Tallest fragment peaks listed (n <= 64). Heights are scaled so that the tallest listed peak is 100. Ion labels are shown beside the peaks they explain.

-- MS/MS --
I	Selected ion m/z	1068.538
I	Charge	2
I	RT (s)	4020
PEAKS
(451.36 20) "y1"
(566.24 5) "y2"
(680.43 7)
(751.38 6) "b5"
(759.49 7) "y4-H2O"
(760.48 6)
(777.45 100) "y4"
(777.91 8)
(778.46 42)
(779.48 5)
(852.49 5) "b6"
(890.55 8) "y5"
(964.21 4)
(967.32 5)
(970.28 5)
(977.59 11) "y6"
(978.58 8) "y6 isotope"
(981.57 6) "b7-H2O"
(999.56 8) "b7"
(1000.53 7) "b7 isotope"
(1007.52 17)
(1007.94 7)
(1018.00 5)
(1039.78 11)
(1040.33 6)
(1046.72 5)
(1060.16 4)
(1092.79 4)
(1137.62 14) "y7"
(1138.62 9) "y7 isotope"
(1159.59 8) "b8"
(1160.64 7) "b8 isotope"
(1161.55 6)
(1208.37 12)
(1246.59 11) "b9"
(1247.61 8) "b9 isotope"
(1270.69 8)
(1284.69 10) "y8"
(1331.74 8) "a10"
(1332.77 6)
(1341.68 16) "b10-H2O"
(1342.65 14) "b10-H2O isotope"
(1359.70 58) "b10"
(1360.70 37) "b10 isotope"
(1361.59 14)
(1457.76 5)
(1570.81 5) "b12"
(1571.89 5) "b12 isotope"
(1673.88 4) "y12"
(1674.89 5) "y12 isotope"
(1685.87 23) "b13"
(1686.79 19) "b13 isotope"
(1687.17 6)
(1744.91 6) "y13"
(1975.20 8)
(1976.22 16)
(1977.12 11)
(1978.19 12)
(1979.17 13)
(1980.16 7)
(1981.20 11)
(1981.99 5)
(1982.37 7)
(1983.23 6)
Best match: (tmtpro)-SAGC(cam)ATFC(cam)SLPNDK(tmtpro) (0.99)
Mods: a TMTpro tag on the N-terminus, carbamidomethylation on C4, carbamidomethylation on C8 and a TMTpro tag on K14 | Molecular formula: C78[13C]14H148N20[15N]4O29S2 | Monoisotopic mass: 2135.0637 Da | Share of listed intensity explained: 61% | Bond coverage: 10 of 13 | Source protein: WAP four-disulfide core domain protein 2 (WFDC2, F7HII1) | Peptide ends: one end was not made by the enzyme | Order not shown by the fragments: G3-A5, P11-N12

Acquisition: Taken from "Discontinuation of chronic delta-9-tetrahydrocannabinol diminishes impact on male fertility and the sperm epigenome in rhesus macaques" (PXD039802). Organism(s): Macaca mulatta. Conditions of this sample: run type: fraction series; material: seminal fluid; mixed conditions: pre-THC, moderate THC, heavy THC and post-discontinuation samples plus pooled reference. Digest: trypsin. Instrument | Orbitrap Fusion. Fragment tolerance: 0.5 m/z.